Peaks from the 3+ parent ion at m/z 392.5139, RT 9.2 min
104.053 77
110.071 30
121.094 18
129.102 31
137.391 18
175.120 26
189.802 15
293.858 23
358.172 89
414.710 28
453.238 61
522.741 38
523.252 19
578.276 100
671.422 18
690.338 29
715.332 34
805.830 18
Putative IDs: {"MSEIHGMSQR": 0.99}
Theoretical neutral mass: 1174.5223 Da
Share of listed intensity explained: 63%
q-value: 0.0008
Protein match: Indolepyruvate oxidoreductase subunit beta (CPZ25_002835, A0A4P9C4P7)
Location: 36-45
Organism: Eubacterium maltosivorans
Precursor neutral mass: 1174.520 Da
Order not fixed by the main ion series: S2-E3, G6-Q9
Peaks accounted for: 104.053 = Imm-M, 110.071 = Imm-H, 175.120 = y1, 358.172 = y6++, 414.710 = y7++, 522.741 = y9++, 578.276 = y5, 715.332 = y6

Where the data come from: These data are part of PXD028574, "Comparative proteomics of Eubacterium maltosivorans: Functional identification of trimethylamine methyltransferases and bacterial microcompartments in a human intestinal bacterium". This sample is of Eubacterium maltosivorans origin. Conditions of this sample: material: cells; medium: basal medium with 2.5 g/L peptone and 2.5 g/L yeast extract; time: late exponential phase. Proteins were proteolysed with trypsin. Data were collected with HCD fragmentation on Orbitrap Exploris 480.